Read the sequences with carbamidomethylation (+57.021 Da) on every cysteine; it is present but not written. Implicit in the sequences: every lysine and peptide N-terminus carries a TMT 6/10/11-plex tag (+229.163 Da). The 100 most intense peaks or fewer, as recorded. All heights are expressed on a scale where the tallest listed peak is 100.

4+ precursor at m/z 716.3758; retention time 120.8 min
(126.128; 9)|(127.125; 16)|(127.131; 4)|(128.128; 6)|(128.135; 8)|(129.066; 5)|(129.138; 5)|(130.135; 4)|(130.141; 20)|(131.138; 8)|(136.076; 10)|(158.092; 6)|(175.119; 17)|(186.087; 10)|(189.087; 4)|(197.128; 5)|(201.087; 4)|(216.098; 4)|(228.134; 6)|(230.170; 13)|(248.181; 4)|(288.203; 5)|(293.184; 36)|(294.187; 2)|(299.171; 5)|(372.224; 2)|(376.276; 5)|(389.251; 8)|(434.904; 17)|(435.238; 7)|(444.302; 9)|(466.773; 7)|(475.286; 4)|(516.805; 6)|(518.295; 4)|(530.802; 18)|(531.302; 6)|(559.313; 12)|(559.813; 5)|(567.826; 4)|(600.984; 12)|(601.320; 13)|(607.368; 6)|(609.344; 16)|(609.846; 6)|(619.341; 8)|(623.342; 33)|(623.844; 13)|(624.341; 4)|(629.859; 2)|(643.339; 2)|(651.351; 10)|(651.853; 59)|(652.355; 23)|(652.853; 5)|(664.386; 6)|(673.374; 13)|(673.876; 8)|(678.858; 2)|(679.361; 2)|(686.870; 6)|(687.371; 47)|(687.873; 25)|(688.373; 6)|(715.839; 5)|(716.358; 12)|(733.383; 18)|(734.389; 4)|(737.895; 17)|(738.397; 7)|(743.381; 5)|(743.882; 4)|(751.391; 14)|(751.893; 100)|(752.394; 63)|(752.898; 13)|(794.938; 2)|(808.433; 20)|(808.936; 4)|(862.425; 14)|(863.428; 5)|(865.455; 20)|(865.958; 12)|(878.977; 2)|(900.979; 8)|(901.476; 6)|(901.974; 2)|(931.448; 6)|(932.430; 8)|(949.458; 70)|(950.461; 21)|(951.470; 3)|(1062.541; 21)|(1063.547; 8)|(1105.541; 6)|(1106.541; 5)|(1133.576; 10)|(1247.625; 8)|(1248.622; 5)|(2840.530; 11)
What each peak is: 175.119 y1 +R; 288.203 y2 +L; 389.251 y3 +T; 518.295 y4 +E; 619.341 y5 +T; 733.383 y6 +N; 862.425 y7 +E; 949.458 y8 +S; 1062.541 y9 +I; 1133.576 y10 +A; 1247.625 y11 +N; 466.773 b4(2+); 530.802 b5(2+) +Q; 559.313 b6(2+) +G; 623.342 b7(2+) +Q; 651.853 b8(2+) +G; 687.371 b9(2+) +A; 751.893 b10(2+) +E; 808.433 b11(2+) +I; 865.455 b12(2+) +N; 900.979 b13(2+) +A; 158.092 y1-NH3; 372.224 y3-NH3; 931.448 y8-H2O; 932.430 y8-NH3; 643.339 b8-NH3(2+); 678.858 b9-NH3(2+); 743.381 b10-NH3(2+); 129.066 internal GA; 186.087 internal QG; 201.087 internal AE; 216.098 internal NT; 228.134 internal IN; 299.171 internal INA; 230.170 whole tag; 126.128 tag reporter; 127.125 tag reporter; 127.131 tag reporter; 128.128 tag reporter; 128.135 tag reporter; 129.138 tag reporter; 130.135 tag reporter; 130.141 tag reporter; 131.138 tag reporter; 531.302 b5(2+)+i; 559.813 b6(2+)+i; 623.844 b7(2+)+i; 624.341 b7(2+)+2i; 652.355 b8(2+)+i; 652.853 b8(2+)+2i; 679.361 b9-NH3(2+)+i; 687.873 b9(2+)+i; 688.373 b9(2+)+2i; 734.389 y6+i; 743.882 b10-NH3(2+)+i; 752.394 b10(2+)+i; 752.898 b10(2+)+2i; 808.936 b11(2+)+i; 863.428 y7+i; 865.958 b12(2+)+i; 901.476 b13(2+)+i; 901.974 b13(2+)+2i; 950.461 y8+i; 951.470 y8+2i; 1063.547 y9+i; 1248.622 y11+i
Rank 1: KGCQQGQGAEINAISENTETLR (99%)
Modifications: only the fixed ones
Mass error: +1.2 ppm
Explained intensity: 75%
Cleavages seen: 18 of 21
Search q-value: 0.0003
Protein match: Thrombospondin-2 (THBS2, P35442)
Taxon: Homo sapiens

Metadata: organism=Homo sapiens. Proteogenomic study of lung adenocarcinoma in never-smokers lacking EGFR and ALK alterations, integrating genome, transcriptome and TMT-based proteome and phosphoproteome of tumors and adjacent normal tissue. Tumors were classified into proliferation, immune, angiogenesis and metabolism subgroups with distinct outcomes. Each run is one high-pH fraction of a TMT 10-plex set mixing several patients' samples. Experimental condition: material: lung tissue; clinical group: never-smoker lung adenocarcinoma without EGFR or ALK alteration; extract: tryptic peptides, high-pH reversed-phase fraction, global proteome; fraction: 12. Proteolysis: trypsin. Tandem mass spectra were obtained on Q Exactive by means of HCD fragmentation.